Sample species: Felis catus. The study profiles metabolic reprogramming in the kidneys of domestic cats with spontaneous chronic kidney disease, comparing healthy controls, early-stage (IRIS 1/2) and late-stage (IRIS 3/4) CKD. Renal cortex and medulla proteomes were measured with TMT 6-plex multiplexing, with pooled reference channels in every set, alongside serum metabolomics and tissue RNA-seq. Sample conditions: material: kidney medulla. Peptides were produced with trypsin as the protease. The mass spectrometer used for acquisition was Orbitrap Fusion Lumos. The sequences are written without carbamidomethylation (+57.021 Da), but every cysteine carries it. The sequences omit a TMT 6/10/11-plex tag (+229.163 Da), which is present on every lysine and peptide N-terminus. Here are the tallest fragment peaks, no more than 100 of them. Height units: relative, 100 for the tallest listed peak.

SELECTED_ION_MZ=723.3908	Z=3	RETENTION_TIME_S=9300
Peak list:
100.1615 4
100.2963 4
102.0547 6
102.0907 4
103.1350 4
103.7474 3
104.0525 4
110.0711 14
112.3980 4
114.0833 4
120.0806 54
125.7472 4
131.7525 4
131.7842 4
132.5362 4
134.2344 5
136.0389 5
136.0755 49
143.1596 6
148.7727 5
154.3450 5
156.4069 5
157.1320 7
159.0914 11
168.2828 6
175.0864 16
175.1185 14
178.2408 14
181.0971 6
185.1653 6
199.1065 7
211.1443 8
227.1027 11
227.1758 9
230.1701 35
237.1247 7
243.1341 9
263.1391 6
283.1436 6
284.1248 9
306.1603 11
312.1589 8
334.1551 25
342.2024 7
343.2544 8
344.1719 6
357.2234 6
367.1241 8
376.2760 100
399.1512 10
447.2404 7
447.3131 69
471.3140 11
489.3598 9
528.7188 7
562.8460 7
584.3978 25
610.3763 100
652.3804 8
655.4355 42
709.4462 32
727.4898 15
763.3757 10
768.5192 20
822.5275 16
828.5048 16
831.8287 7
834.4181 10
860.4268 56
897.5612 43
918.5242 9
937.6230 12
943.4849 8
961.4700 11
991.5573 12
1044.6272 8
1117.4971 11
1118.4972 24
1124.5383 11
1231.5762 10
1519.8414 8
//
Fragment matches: y1+ +R at 175.1185, y6+ at 763.3757, y7+ +P at 860.4268, y8+ +T at 961.4700, y9+ +Y at 1124.5383, b3+ +AGL at 471.3140, b4+ +L at 584.3978, b5+ +A at 655.4355, b6+ +L at 768.5192, b7+ +E at 897.5612, b8+ +F at 1044.6272, y2-NH3+ at 344.1719, imm E at 102.0547, imm F at 120.0806, imm Y at 136.0755, imm W at 159.0914, tag ion at 230.1701
Interpretation: AGLLALEFYTPEVSSWR, 0.99
Modifications: only the fixed ones
Precursor error: -0.5 ppm
Cleavages seen: 10 of 16
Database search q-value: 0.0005
Protein match: Dipeptidyl aminopeptidase III (P3H1, A0ABI8ASH2)
Observed mass: 2167.151 Da
Order not fixed by the main ion series: A1-L3, E12-W16